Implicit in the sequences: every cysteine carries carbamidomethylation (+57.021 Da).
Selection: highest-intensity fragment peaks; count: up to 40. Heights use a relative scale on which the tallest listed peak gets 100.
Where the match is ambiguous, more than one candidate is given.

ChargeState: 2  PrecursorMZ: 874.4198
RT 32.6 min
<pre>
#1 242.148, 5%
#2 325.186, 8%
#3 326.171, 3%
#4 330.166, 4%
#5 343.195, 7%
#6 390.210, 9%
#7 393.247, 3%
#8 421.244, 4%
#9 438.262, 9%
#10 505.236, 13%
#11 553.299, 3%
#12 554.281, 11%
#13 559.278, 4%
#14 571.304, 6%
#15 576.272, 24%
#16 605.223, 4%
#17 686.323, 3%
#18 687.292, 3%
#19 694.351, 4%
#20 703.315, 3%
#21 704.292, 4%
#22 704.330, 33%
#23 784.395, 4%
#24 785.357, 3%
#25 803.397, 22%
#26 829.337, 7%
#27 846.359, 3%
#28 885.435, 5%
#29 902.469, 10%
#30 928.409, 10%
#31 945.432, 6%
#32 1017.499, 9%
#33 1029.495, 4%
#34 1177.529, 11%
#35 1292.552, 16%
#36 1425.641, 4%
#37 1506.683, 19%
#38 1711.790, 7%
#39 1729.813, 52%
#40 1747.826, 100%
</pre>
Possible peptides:
- QITLDCDVVQADGGTR 99%
PTMs: only the fixed ones
Elemental formula: C70H118N22O28S
Calculated monoisotopic mass: 1746.8207 Da
Matched intensity: 79%
Cleavages seen: 11 of 15
Source protein: Ribonuclease PH (rph, B8GXP2)
Residues: 111-126
Organism: Caulobacter vibrioides
Stretches of unproven order: Q1-I2, G13-R16
Peaks accounted for: 242.148 b2+ | 325.186 b3-H2O+ | 326.171 b3-NH3+ | 330.166 TLD internal | 343.195 b3+ | 390.210 y4+ | 438.262 b4-H2O+ | 505.236 y5+ | 553.299 b5-H2O+ | 554.281 b5-NH3+ | 571.304 b5+ | 576.272 y6+ | 686.323 y7-H2O+ | 703.315 y13++ | 704.330 y7+ | 803.397 y8+ | 829.337 b7-NH3+ | 846.359 b7+ | 885.435 y9-NH3+ | 902.469 y9+ | 928.409 b8-NH3+ | 945.432 b8+ | 1017.499 y10+ | 1177.529 y11+ | 1292.552 y12+ | 1506.683 y14+ | 1747.826 prec+

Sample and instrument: Source organism: Caulobacter vibrioides NA1000. The sample: strain: NA1000; material: whole cells. Peptides were produced with trypsin as the protease. Tandem mass spectra were obtained on timsTOF Pro.